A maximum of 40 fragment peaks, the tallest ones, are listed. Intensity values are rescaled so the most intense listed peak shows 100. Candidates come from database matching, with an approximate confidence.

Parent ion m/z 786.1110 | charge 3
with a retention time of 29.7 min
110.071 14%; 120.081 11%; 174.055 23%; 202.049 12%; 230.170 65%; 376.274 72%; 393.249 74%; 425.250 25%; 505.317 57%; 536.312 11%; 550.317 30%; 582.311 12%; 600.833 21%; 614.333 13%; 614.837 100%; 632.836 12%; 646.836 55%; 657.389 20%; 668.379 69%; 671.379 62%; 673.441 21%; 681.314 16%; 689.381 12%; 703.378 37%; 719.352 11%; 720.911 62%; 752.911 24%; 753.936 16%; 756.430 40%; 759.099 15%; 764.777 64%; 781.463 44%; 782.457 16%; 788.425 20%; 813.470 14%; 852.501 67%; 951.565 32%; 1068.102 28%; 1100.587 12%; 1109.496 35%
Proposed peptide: (+229.16)-M(+15.99)K(+229.16)DWQEIVALYEK(+229.16)
Assignment confidence: near certain
Matched intensity: 48%
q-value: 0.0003
Matched peaks:
110.071 14% = ?; 120.081 11% = ?; 174.055 23% = ?; 202.049 12% = ?; 230.170 65% = cleaved tag; 376.274 72% = y(1)+; 393.249 74% = ?; 425.250 25% = b(3)++; 505.317 57% = y(2)+; 536.312 11% = ?; 550.317 30% = ?; 582.311 12% = b(5)++; 600.833 21% = ?; 614.333 13% = ?; 614.837 100% = ?; 632.836 12% = ?; 646.836 55% = b(6)++; 657.389 20% = ?; 668.379 69% = y(3)+; 671.379 62% = ?; 673.441 21% = ?; 681.314 16% = ?; 689.381 12% = ?; 703.378 37% = b(7)++; 719.352 11% = ?; 720.911 62% = ?; 752.911 24% = b(8)++; 753.936 16% = ?; 756.430 40% = ?; 759.099 15% = ?; 764.777 64% = prec-CH4SO+++; 781.463 44% = y(4)+; 782.457 16% = ?; 788.425 20% = b(9)++; 813.470 14% = ?; 852.501 67% = y(5)+; 951.565 32% = y(6)+; 1068.102 28% = ?; 1100.587 12% = ?; 1109.496 35% = ?

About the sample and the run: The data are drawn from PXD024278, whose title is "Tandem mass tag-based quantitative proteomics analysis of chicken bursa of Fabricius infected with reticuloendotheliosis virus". Derived from Gallus gallus. Sample conditions: strain: specific-pathogen-free chicken; material: bursa of Fabricius; fraction: 5. Protease for the digest: trypsin. Fragmentation: HCD; instrument: Q Exactive Plus.